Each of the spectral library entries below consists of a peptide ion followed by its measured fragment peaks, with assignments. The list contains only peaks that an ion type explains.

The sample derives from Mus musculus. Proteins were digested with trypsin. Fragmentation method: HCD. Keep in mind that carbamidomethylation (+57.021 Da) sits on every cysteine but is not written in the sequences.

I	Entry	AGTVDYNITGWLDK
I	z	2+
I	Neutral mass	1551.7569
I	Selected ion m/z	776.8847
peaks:
101.0713/7 a2; 129.0658/8 b2
129.1022/22 y1-H2O; 130.0862/14 y1-NH3
136.0756/42 immonium Y; 141.0657/8 int(GT-H2O)
147.1126/25 y1; 159.0764/12 int(GT)
159.0915/17 immonium W; 173.1282/42 int(TV-CO)
183.1126/13 int(TV-H2O); 201.1231/21 int(TV)
202.1181/11 a3; 212.1027/76 b3-H2O
215.1022/7 int(VD); 230.1132/87 b3
244.1077/14 int(GW); 262.1393/51 y2
278.1127/12 int(YN); 298.1394/12 int(TVD-H2O)
301.1867/17 a4; 311.1706/38 b4-H2O
316.1495/11 int(TVD); 329.1817/8 b4
345.1570/19 int(TGW); 373.1714/10 int(GTVD)
375.2235/49 y3; 393.1404/11 int(DYN)
426.1974/33 b5-H2O; 444.2093/9 b5
458.2400/9 int(ITGW); 506.2245/10 int(DYNI)
561.3040/20 y4; 589.2604/9 b6-H2O
618.3239/58 y5; 719.3714/100 y6
832.4556/39 y7; 946.4990/56 y8
1109.5604/45 y9; 1224.5886/85 y10
1323.6550/14 y11
Chance of being right: 99%